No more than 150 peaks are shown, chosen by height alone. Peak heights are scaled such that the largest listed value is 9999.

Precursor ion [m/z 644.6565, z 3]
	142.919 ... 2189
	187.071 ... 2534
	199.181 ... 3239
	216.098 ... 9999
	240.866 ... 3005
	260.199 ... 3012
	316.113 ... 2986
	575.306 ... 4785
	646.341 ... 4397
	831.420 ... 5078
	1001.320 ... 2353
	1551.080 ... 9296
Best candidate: SQSLTNDELLNAAGEELK
Match probability: 0.90
Molecular formula: C80H134N22O33
Precursor error: -0.4 ppm
Share of listed intensity explained: 62%
Bonds covered: 5 of 17
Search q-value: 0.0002
Species: Sordaria macrospora
Measured neutral mass: 1930.948 Da
Order not shown by the fragments: S1-Q2, S3-L10, N11-A12, G14-E16, L17-K18
Labelled peaks: 187.071: int(GE), 216.098: b2, 260.199: y2, 316.113: int(GEE), 575.306: y5, 646.341: y6, 831.420: y8

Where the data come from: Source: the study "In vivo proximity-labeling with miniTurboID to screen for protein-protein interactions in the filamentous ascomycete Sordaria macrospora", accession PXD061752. The analysed material came from Sordaria macrospora. Experimental condition: material: mycelium, biotin affinity-enriched proteins; medium: Biomalt maize medium. Digestion: trypsin. Recorded on Q Exactive HF. Charge deconvolution was applied to those fragments whose charge was readable.